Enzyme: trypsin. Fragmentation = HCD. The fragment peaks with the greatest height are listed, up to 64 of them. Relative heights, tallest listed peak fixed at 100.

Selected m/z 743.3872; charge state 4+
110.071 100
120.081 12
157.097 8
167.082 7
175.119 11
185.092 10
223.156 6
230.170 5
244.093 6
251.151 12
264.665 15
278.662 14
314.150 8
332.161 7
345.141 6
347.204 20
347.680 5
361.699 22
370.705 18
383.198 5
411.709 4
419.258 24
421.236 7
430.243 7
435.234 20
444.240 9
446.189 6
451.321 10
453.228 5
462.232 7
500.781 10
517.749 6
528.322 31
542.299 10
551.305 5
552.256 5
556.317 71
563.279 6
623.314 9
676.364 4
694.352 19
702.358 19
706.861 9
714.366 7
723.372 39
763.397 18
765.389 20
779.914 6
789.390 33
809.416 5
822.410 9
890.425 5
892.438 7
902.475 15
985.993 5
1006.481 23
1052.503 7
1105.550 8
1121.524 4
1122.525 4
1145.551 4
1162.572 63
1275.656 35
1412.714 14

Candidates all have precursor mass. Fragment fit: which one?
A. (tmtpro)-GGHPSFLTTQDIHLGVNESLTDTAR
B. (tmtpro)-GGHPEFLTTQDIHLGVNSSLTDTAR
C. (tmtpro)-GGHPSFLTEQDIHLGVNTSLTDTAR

It's A: (tmtpro)-GGHPSFLTTQDIHLGVNESLTDTAR. Matched b and y ions per candidate: 23 for A, 9 for B and 14 for C.

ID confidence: high, 99%
Peak assignments:
mz,ion
110.071,H immonium
120.081,F immonium
157.097,internal-GV
167.082,internal-PS-H2O
175.119,y1+
185.092,internal-PS
223.156,internal-IH-CO
244.093,internal-QD
251.151,internal-IH
278.662,b3++
314.150,internal-PSF-H2O
332.161,internal-PSF
345.141,internal-TQD
347.204,y3+
361.699,b5-H2O++
370.705,b5++
419.258,b2+
435.234,b6-H2O++
444.240,b6++
446.189,internal-TTQD
462.232,y4+
500.781,b7++
528.322,a3+
542.299,b8-H2O++
551.305,b8++
556.317,b3+
563.279,y5+
676.364,y6+
706.861,y13++
714.366,b11-H2O++
723.372,b11++
763.397,y7+
779.914,b12++
892.438,y8+
985.993,y18++
1006.481,y9+
1105.550,y10+
1145.551,y11-NH3+
1162.572,y11+
1275.656,y12+
1412.714,y13+